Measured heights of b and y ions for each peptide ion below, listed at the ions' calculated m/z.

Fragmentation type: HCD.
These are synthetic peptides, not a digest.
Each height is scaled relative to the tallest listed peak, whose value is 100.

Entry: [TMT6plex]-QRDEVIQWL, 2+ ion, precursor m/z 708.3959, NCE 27
BEGIN PEAKS
132.102	2 [y1]
318.181	25 [y2]
358.229	2 [b1]
379.703	4 [b4^2+]
446.240	7 [y3]
485.780	12 [b6^2+]
549.809	100 [b7^2+]
559.324	1 [y4]
629.357	22 [b3]
642.849	86 [b8^2+]
758.399	3 [b4]
787.435	3 [y6]
857.468	6 [b5]
970.552	18 [b6]
1058.563	1 [y8]
1098.610	28 [b7]
END PEAKS

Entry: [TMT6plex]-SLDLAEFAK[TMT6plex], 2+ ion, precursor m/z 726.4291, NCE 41
BEGIN PEAKS
317.202	34 [b1]
376.276	29 [y1]
430.286	13 [b2]
447.313	25 [y2]
545.313	100 [b3]
594.381	20 [y3]
658.397	25 [b4]
723.424	10 [y4]
729.434	23 [b5]
794.461	10 [y5]
858.477	26 [b6]
907.545	9 [y6]
1005.545	8 [b7]
1022.572	4 [y7]
1076.583	3 [b8]
1135.656	2 [y8]
END PEAKS

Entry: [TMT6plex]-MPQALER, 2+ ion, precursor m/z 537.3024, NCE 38
BEGIN PEAKS
175.119	100 [y1]
304.162	5 [y2]
357.201	5 [y6^2+]
361.211	76 [b1]
417.246	2 [y3]
458.263	2 [b2]
488.283	6 [y4]
586.322	30 [b3]
616.341	4 [y5]
657.359	48 [b4]
713.394	91 [y6]
770.443	20 [b5]
899.486	20 [b6]
END PEAKS

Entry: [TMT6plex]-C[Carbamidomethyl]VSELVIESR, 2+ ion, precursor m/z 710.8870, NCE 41
BEGIN PEAKS
175.119	43 [y1]
262.151	100 [y2]
390.201	52 [b1]
391.194	10 [y3]
489.269	21 [b2]
504.278	8 [y4]
576.301	16 [b3]
603.346	8 [y5]
705.344	99 [b4]
716.430	23 [y6]
818.428	95 [b5]
845.473	7 [y7]
917.496	55 [b6]
932.505	21 [y8]
1030.580	10 [b7]
1031.573	21 [y9]
1159.623	8 [b8]
END PEAKS

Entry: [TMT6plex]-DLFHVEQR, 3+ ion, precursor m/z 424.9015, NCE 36
BEGIN PEAKS
175.119	28 [y1]
303.178	30 [y2]
334.677	18 [y5^2+]
345.197	78 [b1]
371.708	13 [b4^2+]
408.212	2 [y6^2+]
421.242	2 [b5^2+]
432.220	53 [y3]
458.281	100 [b2]
464.754	1 [y7^2+]
485.763	2 [b6^2+]
531.289	84 [y4]
605.350	95 [b3]
668.347	18 [y5]
742.409	5 [b4]
815.416	3 [y6]
END PEAKS

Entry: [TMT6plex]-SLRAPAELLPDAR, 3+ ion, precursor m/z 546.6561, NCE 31
BEGIN PEAKS
175.119	3 [y1]
246.156	71 [y2]
293.697	3 [b3^2+]
329.216	1 [b4^2+]
458.236	4 [y4]
477.782	7 [b7^2+]
534.324	9 [b8^2+]
571.320	2 [y5]
590.866	21 [b9^2+]
684.404	3 [y6]
696.906	100 [b11^2+]
732.425	2 [b12^2+]
813.446	1 [y7]
954.557	1 [b7]
981.536	2 [y9]
1067.641	2 [b8]
1180.725	2 [b9]
END PEAKS

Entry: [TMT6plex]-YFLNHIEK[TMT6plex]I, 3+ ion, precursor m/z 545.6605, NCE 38
BEGIN PEAKS
393.234	13 [b1]
434.776	9 [y5^2+]
452.748	30 [b5^2+]
489.360	31 [y2]
509.290	3 [b6^2+]
540.302	35 [b2]
573.811	6 [b7^2+]
618.402	95 [y3]
653.386	30 [b3]
731.486	40 [y4]
767.429	100 [b4]
868.545	4 [y5]
904.488	9 [b5]
982.588	2 [y6]
1146.615	1 [b7]
END PEAKS

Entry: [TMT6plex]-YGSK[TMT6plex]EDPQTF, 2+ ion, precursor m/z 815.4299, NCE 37
BEGIN PEAKS
393.234	3 [b1]
450.255	1 [b2]
492.245	2 [y4]
512.297	4 [b5^2+]
537.287	1 [b3]
569.811	100 [b6^2+]
618.337	2 [b7^2+]
682.367	9 [b8^2+]
732.890	2 [b9^2+]
1138.615	6 [b6]
1237.626	2 [y9]
END PEAKS

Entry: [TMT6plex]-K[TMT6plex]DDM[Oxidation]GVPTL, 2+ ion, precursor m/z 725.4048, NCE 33
BEGIN PEAKS
233.150	17 [y2]
330.202	85 [y3]
429.271	1 [y4]
482.762	3 [b4^2+]
511.273	30 [b5^2+]
560.807	100 [b6^2+]
587.428	2 [b1]
609.334	6 [b7^2+]
659.857	12 [b8^2+]
702.455	4 [b2]
817.482	5 [b3]
964.517	1 [b4]
1021.539	4 [b5]
1120.607	23 [b6]
END PEAKS